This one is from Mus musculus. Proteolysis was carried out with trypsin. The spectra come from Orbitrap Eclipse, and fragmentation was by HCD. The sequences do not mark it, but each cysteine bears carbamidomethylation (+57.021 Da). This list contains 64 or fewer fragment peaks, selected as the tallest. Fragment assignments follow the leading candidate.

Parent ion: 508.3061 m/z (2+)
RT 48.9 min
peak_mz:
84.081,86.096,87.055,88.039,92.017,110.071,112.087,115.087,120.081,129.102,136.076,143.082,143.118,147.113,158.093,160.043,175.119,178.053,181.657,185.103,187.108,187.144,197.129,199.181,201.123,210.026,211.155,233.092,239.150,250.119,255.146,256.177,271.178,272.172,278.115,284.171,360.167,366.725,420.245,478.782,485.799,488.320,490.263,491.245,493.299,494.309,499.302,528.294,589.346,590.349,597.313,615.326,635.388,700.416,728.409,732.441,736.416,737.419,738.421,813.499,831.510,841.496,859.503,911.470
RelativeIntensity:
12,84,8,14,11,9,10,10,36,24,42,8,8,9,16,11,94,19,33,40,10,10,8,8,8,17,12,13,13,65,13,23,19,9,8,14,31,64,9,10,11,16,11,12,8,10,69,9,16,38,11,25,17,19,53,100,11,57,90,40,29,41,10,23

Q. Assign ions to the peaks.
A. 86.096 [imm(L/I)] | 112.087 [imm(R-NH3)] | 120.081 [imm(F)] | 158.093 [y1-NH3] | 175.119 [y1] | 185.103 [b1] | 197.129 [internal VP] | 201.123 [internal SL] | 256.177 [a2] | 271.178 [y2-NH3] | 284.171 [b2] | 366.725 [y6++] | 488.320 [y4] | 499.302 [precursor-H2O++] | 528.294 [b4] | 597.313 [b5-H2O] | 615.326 [b5] | 635.388 [y5] | 700.416 [a6] | 728.409 [b6] | 732.441 [y6] | 813.499 [y7-H2O] | 831.510 [y7] | 841.496 [b7]

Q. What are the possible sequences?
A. [+27.9949]-RVPFSLLR (good, 85%); or anything else (speculative, 15%)